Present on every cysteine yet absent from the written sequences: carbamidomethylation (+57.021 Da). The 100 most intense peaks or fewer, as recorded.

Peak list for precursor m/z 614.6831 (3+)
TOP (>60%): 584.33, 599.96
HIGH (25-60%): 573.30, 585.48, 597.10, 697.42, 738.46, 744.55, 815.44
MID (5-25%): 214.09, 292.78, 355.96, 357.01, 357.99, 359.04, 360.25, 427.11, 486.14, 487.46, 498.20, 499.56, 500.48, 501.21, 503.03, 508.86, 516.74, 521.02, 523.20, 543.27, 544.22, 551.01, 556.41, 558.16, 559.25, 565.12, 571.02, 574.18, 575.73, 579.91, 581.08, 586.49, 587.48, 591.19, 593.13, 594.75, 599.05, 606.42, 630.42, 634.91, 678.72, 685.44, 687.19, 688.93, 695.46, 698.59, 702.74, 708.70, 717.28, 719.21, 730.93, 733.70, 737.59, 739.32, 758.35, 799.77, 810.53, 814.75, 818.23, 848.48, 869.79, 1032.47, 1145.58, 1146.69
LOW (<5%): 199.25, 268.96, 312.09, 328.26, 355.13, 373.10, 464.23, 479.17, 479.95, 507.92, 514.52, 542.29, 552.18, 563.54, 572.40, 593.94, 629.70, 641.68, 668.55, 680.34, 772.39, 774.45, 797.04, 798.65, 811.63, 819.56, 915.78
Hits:
1) NEDQLK(carb)LITVELQKK, probability 50%
2) MLNKSPSLRPSAADILK at M+1, probability 10%
Measured neutral mass: 1841.027 Da
Peak labels (first sequence):
744.55 → y6
678.72 → y11++
848.48 → b14++

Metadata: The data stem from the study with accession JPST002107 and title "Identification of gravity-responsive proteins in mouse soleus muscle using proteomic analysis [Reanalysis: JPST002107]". Biological source: Mus musculus. Recorded for this sample: strain: C57BL/6J; material: soleus muscle; treatment: hypergravity. Digest: trypsin. The data come from LTQ Orbitrap Elite. Fragment masses are of low resolution, good to about 0.5 m/z.